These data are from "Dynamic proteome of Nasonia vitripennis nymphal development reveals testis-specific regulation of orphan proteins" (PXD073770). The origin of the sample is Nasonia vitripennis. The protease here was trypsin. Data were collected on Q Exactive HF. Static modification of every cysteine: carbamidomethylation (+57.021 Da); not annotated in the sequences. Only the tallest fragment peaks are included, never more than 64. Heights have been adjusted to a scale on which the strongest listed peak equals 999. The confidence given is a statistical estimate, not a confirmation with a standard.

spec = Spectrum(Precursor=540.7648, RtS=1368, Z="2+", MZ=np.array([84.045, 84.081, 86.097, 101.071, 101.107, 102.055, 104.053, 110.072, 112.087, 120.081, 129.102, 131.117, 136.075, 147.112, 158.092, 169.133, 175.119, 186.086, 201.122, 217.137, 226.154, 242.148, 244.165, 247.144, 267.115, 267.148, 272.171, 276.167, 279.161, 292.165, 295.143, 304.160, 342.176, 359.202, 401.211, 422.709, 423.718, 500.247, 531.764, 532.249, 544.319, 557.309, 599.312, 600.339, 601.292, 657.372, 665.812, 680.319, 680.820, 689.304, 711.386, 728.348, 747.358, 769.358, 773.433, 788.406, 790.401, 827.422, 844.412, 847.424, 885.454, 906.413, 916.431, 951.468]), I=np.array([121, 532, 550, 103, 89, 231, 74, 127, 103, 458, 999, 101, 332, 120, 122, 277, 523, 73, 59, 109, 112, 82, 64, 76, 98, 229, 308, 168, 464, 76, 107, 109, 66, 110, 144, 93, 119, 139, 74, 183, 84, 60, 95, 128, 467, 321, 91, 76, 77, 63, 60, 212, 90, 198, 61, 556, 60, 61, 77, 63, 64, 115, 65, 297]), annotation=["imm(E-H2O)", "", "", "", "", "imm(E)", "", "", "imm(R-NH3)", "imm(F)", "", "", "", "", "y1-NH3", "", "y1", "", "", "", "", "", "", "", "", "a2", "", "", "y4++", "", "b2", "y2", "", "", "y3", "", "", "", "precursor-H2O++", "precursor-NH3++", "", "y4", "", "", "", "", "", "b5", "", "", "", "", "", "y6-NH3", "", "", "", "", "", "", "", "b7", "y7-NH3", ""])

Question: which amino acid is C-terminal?
Arginine, written R.

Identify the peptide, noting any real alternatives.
{"FFNDRPER": "probable"}

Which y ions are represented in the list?
y1, y2, y3 and y4.